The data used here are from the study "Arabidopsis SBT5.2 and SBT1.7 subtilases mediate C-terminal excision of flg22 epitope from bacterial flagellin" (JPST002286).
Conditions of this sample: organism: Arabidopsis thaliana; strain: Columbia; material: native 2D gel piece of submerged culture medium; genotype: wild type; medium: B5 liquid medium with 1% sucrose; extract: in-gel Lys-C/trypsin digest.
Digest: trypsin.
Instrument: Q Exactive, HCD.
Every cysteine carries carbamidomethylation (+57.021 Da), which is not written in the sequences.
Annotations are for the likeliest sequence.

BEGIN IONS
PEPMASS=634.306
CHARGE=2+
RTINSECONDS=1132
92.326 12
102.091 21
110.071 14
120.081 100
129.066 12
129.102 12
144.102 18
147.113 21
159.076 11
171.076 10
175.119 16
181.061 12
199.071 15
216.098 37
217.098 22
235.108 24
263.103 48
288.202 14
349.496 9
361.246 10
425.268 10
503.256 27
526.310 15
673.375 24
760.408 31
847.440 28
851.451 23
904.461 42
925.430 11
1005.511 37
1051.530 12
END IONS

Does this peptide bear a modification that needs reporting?
No, none.

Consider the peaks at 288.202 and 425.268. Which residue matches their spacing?
Peak-to-peak difference 137.066; matches histidine (H), residue mass 137.059.

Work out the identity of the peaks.
110.07 -> imm H, 120.08 -> imm F, 159.08 -> int TG, 175.12 -> y1, 235.11 -> a2, 263.10 -> b2, 288.20 -> y2, 425.27 -> y3, 503.26 -> y9^2+, 526.31 -> y4, 673.38 -> y5, 760.41 -> y6, 847.44 -> y7, 904.46 -> y8, 1005.51 -> y9

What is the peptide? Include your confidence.
FDTGSSFTHLR
Chance of being right: 99%

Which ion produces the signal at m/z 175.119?
The peak at m/z 175.119 is the ion y1, which here means the last residue (R), charge 1+.

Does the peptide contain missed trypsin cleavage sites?
None.

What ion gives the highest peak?
m/z 120.081 represents imm F, namely the immonium ion of phenylalanine.

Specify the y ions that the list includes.
y1, y2, y3, y4, y5, y6, y7, y8 and y9.